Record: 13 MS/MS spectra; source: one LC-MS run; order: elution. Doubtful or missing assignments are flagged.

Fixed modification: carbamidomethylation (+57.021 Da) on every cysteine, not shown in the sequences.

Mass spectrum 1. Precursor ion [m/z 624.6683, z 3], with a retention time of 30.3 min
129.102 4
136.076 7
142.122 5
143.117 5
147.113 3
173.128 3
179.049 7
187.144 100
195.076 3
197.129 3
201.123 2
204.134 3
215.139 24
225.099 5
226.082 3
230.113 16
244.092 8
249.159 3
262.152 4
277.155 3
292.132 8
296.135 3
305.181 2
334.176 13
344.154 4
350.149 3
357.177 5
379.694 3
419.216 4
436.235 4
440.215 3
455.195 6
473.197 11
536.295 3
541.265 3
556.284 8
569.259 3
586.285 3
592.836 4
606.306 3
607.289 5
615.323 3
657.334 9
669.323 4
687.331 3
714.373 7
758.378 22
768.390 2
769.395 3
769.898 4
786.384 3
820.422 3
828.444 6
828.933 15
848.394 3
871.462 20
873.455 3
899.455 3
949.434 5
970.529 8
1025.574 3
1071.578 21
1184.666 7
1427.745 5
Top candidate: TITQNEITVITTHNTGK picked at isotope +1
Assignment confidence: 99%
Modifications: none; Theoretical neutral mass: 1869.9796 Da; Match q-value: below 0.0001; Protein's organism: Psylliodes chrysocephalus; Residues whose order the peaks leave open: T1-I2, T3-Q4, N5-E6, H13-N14
Peaks accounted for: y1-H2O 129.10, y1 147.11, TV-CO internal 173.13, a2 187.14, b2-H2O 197.13, TV internal 201.12, y2 204.13, b2 215.14, NE-H2O internal 226.08, TQ internal 230.11, NE internal 244.09, y3 305.18, TQN internal 344.15, NEI internal 357.18, y7++ 379.69, y8++ 436.24, TQNE internal 473.20, y10++ 536.30, b5-NH3 541.27, y5 556.28, y11++ 592.84, y6 657.33, b6-H2O 669.32, b6 687.33, y13++ 714.37, y7 758.38, y14-H2O++ 769.40, y14-NH3++ 769.90, y15-NH3++ 820.42, y15++ 828.93, y8 871.46, y9 970.53, y10 1071.58, y11 1184.67, y13 1427.75

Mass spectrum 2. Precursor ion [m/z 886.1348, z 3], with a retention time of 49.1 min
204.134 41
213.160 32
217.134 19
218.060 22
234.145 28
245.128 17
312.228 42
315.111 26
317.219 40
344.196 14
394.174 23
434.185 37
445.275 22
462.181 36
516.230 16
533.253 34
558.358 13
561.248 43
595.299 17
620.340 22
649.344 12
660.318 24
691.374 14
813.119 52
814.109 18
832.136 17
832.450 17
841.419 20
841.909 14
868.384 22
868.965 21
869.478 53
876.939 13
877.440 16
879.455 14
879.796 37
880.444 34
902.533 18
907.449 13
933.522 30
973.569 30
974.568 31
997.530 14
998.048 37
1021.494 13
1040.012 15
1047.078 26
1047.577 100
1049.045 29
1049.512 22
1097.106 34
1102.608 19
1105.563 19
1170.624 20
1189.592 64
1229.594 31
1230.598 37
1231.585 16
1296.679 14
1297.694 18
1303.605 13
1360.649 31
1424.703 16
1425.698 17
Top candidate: CGPFVVEKPMVIGHEASGTVIQLGK picked at isotope +3
Assignment confidence: 99%
Modifications: only the fixed ones; Theoretical neutral mass: 2652.3768 Da; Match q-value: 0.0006; Protein's organism: Psylliodes chrysocephalus; Residues whose order the peaks leave open: C1-G2, E7-K8, P9-I12, S17-V20, G24-K25
Peaks accounted for: y2 204.13, b2 218.06, b3 315.11, y3 317.22, PFV internal 344.20, a4 434.19, y4 445.28, b4 462.18, a5 533.25, y5 558.36, b5 561.25, y12++ 620.34, b6 660.32, y17++ 868.97, precursor-NH3+++ 879.46, precursor-NH3+++ M+1 879.80, y9 902.53, y10 973.57, y10 M+1 974.57, y19++ 997.53, b20-NH3++ 1040.01, y20++ 1047.08, y20++ M+1 1047.58, y11 1102.61, y13 1296.68

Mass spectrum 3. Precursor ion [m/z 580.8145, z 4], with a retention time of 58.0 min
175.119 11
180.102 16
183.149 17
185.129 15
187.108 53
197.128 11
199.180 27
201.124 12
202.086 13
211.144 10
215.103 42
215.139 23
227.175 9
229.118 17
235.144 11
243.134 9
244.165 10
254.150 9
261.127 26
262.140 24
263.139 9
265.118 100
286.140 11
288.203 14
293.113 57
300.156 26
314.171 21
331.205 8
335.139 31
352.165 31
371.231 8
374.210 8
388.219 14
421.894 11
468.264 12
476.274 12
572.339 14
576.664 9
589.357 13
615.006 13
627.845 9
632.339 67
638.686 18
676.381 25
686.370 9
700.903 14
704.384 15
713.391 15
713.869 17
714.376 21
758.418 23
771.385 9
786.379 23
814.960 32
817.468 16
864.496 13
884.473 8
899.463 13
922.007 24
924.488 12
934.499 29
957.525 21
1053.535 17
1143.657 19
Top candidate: YELADVLDKEPTKLDITIDK picked at isotope +1
Assignment confidence: 99%
Modifications: none; Theoretical neutral mass: 2318.2257 Da; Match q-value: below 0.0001; Protein's organism: Psylliodes chrysocephalus; Residues whose order the peaks leave open: Y1-E2, K9-E10, P11-K13, T17-I18, D19-K20
Peaks accounted for: y2 262.14, a2 265.12, ADV internal 286.14, b2 293.11, LAD internal 300.16, ELA internal 314.17, y4 476.27, y10++ 572.34, y15+++ 576.66, y5 589.36, y16+++ 615.01, y17+++ 638.69, y18+++ 676.38, y6-H2O 686.37, y12++ 700.90, y6 704.38, y13++ 758.42, y14++ 814.96, y7 817.47, y15++ 864.50, y16++ 922.01, y17++ 957.53, y10 1143.66

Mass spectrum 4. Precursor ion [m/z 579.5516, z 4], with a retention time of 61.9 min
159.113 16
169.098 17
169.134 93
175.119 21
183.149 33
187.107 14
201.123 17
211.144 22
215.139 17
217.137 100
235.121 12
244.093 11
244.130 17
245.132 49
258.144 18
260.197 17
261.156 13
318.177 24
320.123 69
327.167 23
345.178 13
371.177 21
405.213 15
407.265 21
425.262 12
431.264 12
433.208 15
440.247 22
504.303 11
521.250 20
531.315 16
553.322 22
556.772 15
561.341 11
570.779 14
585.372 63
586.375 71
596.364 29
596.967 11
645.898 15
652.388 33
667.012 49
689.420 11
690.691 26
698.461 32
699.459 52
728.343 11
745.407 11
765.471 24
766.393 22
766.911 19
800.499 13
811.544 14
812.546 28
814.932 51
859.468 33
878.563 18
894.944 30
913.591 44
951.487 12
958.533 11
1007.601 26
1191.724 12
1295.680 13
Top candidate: IMAPICPHVAEHVWELIGNK picked at isotope +1
Assignment confidence: 99%
Modifications: only the fixed ones; Theoretical neutral mass: 2313.1762 Da; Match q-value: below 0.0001; Protein's organism: Psylliodes chrysocephalus; Residues whose order the peaks leave open: I1-M2, P7-V9, A10-H12, W14-L16, N19-K20
Peaks accounted for: a2 217.14, y2-NH3 244.13, b2 245.13, y2 261.16, y3 318.18, PIC internal 371.18, y4 431.26, y15+++ 596.97, y17+++ 667.01, y18+++ 690.69, y14++ 814.93, y7 859.47, y15++ 894.94, y16++ 951.49, y8 958.53, y11 1295.68

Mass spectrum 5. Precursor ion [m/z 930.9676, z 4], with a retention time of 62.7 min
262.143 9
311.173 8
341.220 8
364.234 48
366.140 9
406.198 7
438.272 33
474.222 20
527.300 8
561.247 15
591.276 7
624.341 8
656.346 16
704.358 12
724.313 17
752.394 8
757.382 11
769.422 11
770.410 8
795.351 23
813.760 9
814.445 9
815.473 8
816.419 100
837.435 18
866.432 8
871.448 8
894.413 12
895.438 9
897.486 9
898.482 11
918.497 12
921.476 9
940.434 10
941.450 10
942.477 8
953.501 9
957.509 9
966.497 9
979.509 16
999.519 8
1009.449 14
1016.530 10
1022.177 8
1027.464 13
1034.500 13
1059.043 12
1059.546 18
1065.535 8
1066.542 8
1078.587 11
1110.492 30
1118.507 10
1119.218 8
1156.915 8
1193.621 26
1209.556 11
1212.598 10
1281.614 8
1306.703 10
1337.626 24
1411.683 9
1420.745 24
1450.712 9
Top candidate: LHIYELQGNDLNQIHELTHLGAVTDVAYSPDDK picked at isotope +2
Assignment confidence: 90%
Also possible: LHIYELQGNDLN[Deamidated]QIHELTHLGAVTDVAYSPDDK picked at isotope +1, probability 5%
The 1 Da shift has two readings: isotope or deamidation.
Modifications: none; Theoretical neutral mass: 3717.8275 Da; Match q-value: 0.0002; Protein's organism: Psylliodes chrysocephalus; Residues whose order the peaks leave open: L1-H2, G8-I14, H15-T18, P30-D31, D32-K33
Peaks accounted for for the first candidate: y2 262.14, LGAV internal 341.22, b3 364.23, IYE internal 406.20, y4 474.22, b4 527.30, y5 561.25, b5 656.35, y6 724.31, b6 769.42, y7 795.35, b21+++ 813.76, b22+++ 837.44, y8 894.41, b7 897.49, b7 M+1 898.48, y26+++ 941.45, b25+++ 942.48, y9 1009.45, y19++ 1034.50, b18++ 1066.54, y10 1110.49, y30+++ 1119.22, y31+++ 1156.92, y11 1209.56, y13 1337.63, y26++ 1411.68, y14 1450.71

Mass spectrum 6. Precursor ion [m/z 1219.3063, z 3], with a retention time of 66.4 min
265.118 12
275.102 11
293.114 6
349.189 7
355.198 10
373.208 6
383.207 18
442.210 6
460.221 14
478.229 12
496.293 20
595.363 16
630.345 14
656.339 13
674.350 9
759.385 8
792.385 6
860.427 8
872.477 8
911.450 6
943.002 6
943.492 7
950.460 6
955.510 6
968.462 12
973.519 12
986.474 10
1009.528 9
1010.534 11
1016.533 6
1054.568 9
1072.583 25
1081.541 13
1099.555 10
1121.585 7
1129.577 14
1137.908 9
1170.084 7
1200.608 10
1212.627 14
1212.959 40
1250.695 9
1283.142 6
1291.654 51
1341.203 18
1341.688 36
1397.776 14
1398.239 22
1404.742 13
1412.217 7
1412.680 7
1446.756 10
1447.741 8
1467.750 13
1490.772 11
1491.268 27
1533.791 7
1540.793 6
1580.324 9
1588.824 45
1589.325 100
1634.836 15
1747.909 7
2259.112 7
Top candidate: EYGKPVWIVPLNPEFHLTEGQPLHLEGTVEPK picked at isotope +2
Assignment confidence: 95%
Modifications: none; Theoretical neutral mass: 3652.8930 Da; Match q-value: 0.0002; Protein's organism: Psylliodes chrysocephalus; Residues whose order the peaks leave open: E1-Y2, G3-K4, P5-V6, P10-N12, P13-E14, G20-L23, G27-V29, E30-K32
Peaks accounted for: a2 265.12, b2-H2O 275.10, b2 293.11, YGK internal 349.19, y3-H2O 355.20, y3 373.21, PVW internal 383.21, b4-H2O 460.22, b4 478.23, PVWI internal 496.29, PVWIV internal 595.36, y6 630.35, b6-H2O 656.34, b6 674.35, y7 759.39, b7 860.43, y8 872.48, y17++ 943.00, b8-H2O 955.51, b8 973.52, y9 1009.53, b17++ 1010.53, y18++ 1016.53, b9-H2O 1054.57, b9 1072.58, y20++ 1129.58, precursor-H2O+++ 1212.63, precursor-NH3+++ 1212.96, y23-NH3++ 1283.14, y23++ 1291.65, y24++ 1341.20, y13 1404.74, y26++ 1490.77, y26++ M+1 1491.27, y14 1533.79, y28-NH3++ 1580.32, y28++ 1588.82, y28++ M+1 1589.33, y15 1634.84, y16 1747.91

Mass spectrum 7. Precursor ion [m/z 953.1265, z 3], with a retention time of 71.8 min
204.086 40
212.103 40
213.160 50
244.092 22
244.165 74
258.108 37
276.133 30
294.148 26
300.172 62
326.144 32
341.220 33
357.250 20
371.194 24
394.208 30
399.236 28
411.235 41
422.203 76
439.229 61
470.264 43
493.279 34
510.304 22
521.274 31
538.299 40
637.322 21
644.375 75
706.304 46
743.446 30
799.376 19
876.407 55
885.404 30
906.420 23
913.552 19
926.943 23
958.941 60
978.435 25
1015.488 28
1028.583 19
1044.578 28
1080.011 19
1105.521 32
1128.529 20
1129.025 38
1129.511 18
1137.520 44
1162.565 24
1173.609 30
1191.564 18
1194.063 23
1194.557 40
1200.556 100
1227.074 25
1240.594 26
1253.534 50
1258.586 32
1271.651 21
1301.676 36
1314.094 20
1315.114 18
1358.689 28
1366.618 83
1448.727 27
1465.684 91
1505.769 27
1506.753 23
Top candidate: VIQEIDEIFGDSDRPATFADTLEM[Oxidation]K picked at isotope +1
Assignment confidence: 99%
Modifications: oxidation on M24; Theoretical neutral mass: 2855.3535 Da; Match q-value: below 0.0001; Protein's organism: Psylliodes chrysocephalus; Residues whose order the peaks leave open: V1-I2, G10-D11, S12-D20, T21-L22, M24-K25
Peaks accounted for: y3++ 212.10, b2 213.16, y2 294.15, b3 341.22, IQE internal 371.19, b4 470.26, y5 637.32, y14++ 799.38, y16-H2O++ 876.41, y16++ 885.40, y17-CH4SO++ 926.94, y17++ 958.94, y18++ 1015.49, y19++ 1080.01, y20-CH4SO++ 1105.52, y20-H2O++ 1128.53, y20-H2O++ M+1 1129.03, y20++ 1137.52, y21++ 1194.06, y21++ M+1 1194.56, y22++ 1258.59, y23-NH3++ 1314.09

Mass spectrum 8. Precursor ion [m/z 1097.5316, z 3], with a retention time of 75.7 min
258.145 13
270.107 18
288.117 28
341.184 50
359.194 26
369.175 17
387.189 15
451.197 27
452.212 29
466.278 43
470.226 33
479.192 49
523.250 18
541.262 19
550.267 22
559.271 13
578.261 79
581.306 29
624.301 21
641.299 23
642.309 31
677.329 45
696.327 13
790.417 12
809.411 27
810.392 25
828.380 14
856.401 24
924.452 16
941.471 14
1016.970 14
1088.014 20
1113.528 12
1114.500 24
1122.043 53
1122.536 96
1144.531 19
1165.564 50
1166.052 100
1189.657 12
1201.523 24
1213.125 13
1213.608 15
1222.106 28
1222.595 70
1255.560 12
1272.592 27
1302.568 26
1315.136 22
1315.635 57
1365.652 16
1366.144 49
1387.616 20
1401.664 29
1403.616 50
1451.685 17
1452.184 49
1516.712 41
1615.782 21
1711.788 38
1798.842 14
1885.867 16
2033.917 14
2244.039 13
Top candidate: ETGVTATWLSPIFSSPQVDQGYDIDDYRK picked at isotope +2
Assignment confidence: 99%
Modifications: none; Theoretical neutral mass: 3287.5623 Da; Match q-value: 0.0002; Protein's organism: Psylliodes chrysocephalus; Residues whose order the peaks leave open: E1-G3, T5-A6, P11-I12, P16-V18, G21-Y22, Y27-K29
Peaks accounted for: TGV internal 258.15, b3-H2O 270.11, b3 288.12, a4 359.19, b4-H2O 369.18, b4 387.19, y3 466.28, b5-H2O 470.23, b6-H2O 541.26, b6 559.27, y4 581.31, b7-H2O 642.31, y5 696.33, y6 809.41, b8-H2O 828.38, y14++ 856.40, y7 924.45, b9-H2O 941.47, y17++ 1016.97, y19-NH3++ 1113.53, y19++ 1122.04, y19++ M+1 1122.54, y9 1144.53, y20++ 1165.56, y21++ 1222.11, y10-NH3 1255.56, y10 1272.59, y22++ 1315.14, y22++ M+1 1315.64, y23++ 1365.65, y23++ M+1 1366.14, y11 1387.62, y25++ 1451.69, y25++ M+1 1452.18, y14 1711.79, y15 1798.84, y16 1885.87

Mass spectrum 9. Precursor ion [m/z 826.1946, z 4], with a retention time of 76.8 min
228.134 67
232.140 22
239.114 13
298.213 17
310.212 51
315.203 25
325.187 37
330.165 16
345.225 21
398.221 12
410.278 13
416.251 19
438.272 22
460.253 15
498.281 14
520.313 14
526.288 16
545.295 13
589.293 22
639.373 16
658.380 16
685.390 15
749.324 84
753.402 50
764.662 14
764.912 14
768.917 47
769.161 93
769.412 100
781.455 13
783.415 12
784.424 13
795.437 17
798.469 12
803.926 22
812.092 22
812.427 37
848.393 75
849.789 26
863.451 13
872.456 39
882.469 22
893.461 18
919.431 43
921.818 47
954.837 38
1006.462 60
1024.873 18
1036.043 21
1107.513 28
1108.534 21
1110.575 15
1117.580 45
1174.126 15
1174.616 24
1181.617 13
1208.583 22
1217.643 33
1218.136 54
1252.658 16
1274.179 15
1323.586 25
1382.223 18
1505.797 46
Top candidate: INPLVSELSLYDLVHTPGVAADLSHIETPAK picked at isotope +2
Assignment confidence: 99%
Modifications: none; Theoretical neutral mass: 3298.7449 Da; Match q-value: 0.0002; Protein's organism: Psylliodes chrysocephalus; Residues whose order the peaks leave open: I1-N2, S6-E7, D12-V14, P17-V19, P29-K31
Peaks accounted for: b2 228.13, HT internal 239.11, PLV internal 310.21, y3 315.20, b3 325.19, SEL internal 330.17, y7++ 398.22, a4 410.28, y4 416.25, b4 438.27, y9++ 498.28, b5-NH3 520.31, PLVSE internal 526.29, y5 545.30, PLVSEL internal 639.37, y6 658.38, y29++++ 768.92, y29++++ M+1 769.16, y29++++ M+2 769.41, y7 795.44, y16++ 803.93, y23+++ 812.09, y23+++ M+1 812.43, y24+++ 849.79, y17-H2O++ 863.45, y17++ 872.46, y8 882.47, y26+++ 921.82, y27+++ 954.84, y29+++ 1024.87, y20++ 1036.04, y10 1110.58, y21++ 1117.58, y22++ 1174.13, y11 1181.62, y23++ 1217.64, y23++ M+1 1218.14, y12 1252.66, y24++ 1274.18, y26++ 1382.22, y15 1505.80

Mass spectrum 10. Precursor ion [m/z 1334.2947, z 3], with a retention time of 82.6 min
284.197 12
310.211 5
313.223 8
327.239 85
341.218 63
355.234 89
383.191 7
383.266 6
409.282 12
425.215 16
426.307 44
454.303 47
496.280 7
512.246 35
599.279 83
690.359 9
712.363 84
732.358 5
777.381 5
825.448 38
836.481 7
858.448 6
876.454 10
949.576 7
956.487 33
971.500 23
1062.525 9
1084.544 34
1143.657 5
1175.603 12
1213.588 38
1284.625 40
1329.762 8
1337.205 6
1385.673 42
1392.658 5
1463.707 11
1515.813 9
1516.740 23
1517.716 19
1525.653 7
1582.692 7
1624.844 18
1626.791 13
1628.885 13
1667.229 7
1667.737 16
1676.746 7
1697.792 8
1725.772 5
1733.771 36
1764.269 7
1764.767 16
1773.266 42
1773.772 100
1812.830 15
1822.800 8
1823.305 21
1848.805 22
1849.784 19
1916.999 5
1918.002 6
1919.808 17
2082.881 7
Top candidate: ALGIVPDGIIGHSVGELGCAYADGCMTAEQMILSSYSR picked at isotope +2
Assignment confidence: 99%
Modifications: only the fixed ones; Theoretical neutral mass: 3997.8682 Da; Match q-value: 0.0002; Protein's organism: Psylliodes chrysocephalus; Residues whose order the peaks leave open: A1-I4, P6-D7, G8-I9, G11-H12, S13-V14, G15-E16, G18-A20, Y36-R38
Peaks accounted for: LGI internal 284.20, IVP internal 310.21, a4 327.24, GIIG internal 341.22, b4 355.23, PDGI internal 383.19, LGIV internal 383.27, y3 425.22, a5 426.31, b5 454.30, PDGII internal 496.28, y4 512.25, y5 599.28, y6 712.36, y7 825.45, b9 836.48, b10 949.58, y8 956.49, y9 1084.54, b12 1143.66, y10 1213.59, y11 1284.63, b14 1329.76, y12 1385.67, b16 1515.81, y13 1516.74, y28++ 1525.65, b17 1628.89, y31++ 1667.23, y31++ M+1 1667.74, y14 1676.75, y15 1733.77, y33-H2O++ 1764.27, y33-NH3++ 1764.77, y33++ 1773.27, y33++ M+1 1773.77, y34++ 1822.80, y34++ M+1 1823.31, y16 1848.81, b20 1917.00, b20 M+1 1918.00, y17 1919.81, y18 2082.88

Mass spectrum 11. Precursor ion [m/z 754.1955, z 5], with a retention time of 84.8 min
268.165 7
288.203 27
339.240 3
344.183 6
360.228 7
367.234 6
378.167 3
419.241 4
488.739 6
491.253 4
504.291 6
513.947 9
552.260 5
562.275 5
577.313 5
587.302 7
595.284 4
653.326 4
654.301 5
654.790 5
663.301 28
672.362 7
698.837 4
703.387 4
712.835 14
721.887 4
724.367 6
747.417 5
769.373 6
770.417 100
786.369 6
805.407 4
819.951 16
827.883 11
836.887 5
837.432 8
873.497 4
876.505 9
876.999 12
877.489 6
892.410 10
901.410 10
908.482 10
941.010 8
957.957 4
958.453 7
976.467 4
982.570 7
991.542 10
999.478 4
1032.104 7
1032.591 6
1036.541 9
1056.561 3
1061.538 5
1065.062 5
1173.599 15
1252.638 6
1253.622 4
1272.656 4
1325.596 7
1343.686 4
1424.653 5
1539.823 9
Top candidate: VLPLAHPMSQNFSDVFTELVPVAVHQALASYDIR picked at isotope +2
Assignment confidence: 95%
Modifications: none; Theoretical neutral mass: 3763.9396 Da; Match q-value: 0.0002; Protein's organism: Psylliodes chrysocephalus; Residues whose order the peaks leave open: V1-D14, S30-D32, I33-R34
Peaks accounted for: PVA internal 268.17, y2 288.20, TEL internal 344.18, VPVA internal 367.23, FTE internal 378.17, PLAH internal 419.24, FTEL internal 491.25, PVAVH internal 504.29, y14+++ 513.95, y10++ 587.30, y5 653.33, y12++ 672.36, y13++ 721.89, y6 724.37, b14++ 769.37, y14++ 770.42, y15++ 819.95, y7 837.43, y16++ 876.51, y16++ M+1 877.00, y8 908.48, y17++ 941.01, y18++ 991.54, y9 1036.54, b10-H2O 1056.56, y19++ 1065.06, y10 1173.60, y11 1272.66, y12 1343.69, y14 1539.82

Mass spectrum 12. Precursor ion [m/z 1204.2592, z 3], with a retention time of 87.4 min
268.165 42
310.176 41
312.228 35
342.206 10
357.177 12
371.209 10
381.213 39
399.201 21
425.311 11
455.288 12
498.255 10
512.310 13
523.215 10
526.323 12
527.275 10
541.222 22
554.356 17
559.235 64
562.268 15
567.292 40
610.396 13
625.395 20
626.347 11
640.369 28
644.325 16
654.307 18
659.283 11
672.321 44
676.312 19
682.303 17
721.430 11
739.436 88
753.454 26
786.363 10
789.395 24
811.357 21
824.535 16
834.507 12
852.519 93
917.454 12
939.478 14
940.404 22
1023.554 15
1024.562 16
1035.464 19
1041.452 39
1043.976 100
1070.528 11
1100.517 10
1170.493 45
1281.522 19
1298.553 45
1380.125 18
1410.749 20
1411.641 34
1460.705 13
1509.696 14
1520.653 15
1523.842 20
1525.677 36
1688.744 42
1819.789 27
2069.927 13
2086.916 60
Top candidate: VLVLEAGGLPSATSDIPGLMYNLQETEEDWAYK picked at isotope +1
Assignment confidence: 99%
Modifications: none; Theoretical neutral mass: 3608.7596 Da; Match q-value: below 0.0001; Protein's organism: Psylliodes chrysocephalus; Residues whose order the peaks leave open: V1-V3, P10-D15, P17-L19, E28-D29, Y32-K33
Peaks accounted for: GLP internal 268.17, y2 310.18, b3 312.23, PSAT internal 357.18, y3 381.21, b4 425.31, LVLE internal 455.29, b5 554.36, PSATSD internal 559.24, PGLMY internal 562.27, y4 567.29, b6 625.40, PGLMYN internal 676.31, b8-H2O 721.43, b8 739.44, y6 811.36, b9-H2O 834.51, b9 852.52, y7 940.40, y17-NH3++ 1035.46, y8 1041.45, y17++ 1043.98, y18++ 1100.52, y9 1170.49, y10-NH3 1281.52, y10 1298.55, b15 1410.75, y11 1411.64, b16 1523.84, y12 1525.68, y13 1688.74, y14 1819.79, y17-NH3 2069.93

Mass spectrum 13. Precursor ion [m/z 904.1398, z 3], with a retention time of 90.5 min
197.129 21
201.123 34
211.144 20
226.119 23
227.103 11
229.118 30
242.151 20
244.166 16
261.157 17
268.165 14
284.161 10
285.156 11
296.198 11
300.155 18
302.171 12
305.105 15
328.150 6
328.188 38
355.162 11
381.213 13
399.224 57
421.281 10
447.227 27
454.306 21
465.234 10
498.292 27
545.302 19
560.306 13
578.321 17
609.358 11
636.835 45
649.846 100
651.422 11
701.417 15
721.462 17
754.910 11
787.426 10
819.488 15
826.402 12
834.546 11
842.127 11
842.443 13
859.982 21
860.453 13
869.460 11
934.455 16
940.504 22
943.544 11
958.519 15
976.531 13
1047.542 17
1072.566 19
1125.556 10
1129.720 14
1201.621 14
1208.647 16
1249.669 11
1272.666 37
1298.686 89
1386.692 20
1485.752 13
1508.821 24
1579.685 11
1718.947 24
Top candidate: DLVAVLEEAGQVVNPQLM[Oxidation]ELAQQAK picked at isotope +1
Assignment confidence: 80%
Also possible: DLVAVLEEAGQ[Deamidated]VVNPQLM[Oxidation]ELAQQAK, probability 15%
The 1 Da shift has two readings: isotope or deamidation.
Protein's organism: Psylliodes chrysocephalus
Peaks accounted for for the first candidate: a2 201.12, b2 229.12, GQV internal 285.16, b3 328.19, b4-H2O 381.21, b4 399.22, b5 498.29, y5 545.30, y11++ 636.84, y7 787.43, b8 869.46, y8 934.46, b9 940.50, y9 1047.54, y11 1272.67, y12 1386.69, y13 1485.75

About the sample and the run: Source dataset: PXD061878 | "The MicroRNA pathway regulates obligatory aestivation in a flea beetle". In terms of species, the sample is from Psylliodes chrysocephalus. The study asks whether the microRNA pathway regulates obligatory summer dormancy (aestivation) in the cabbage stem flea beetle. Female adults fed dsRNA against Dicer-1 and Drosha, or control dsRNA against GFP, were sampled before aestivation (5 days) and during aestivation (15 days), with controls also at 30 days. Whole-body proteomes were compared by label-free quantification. Enzyme used for proteolysis: trypsin. Instrument: Q Exactive (fragmentation by HCD).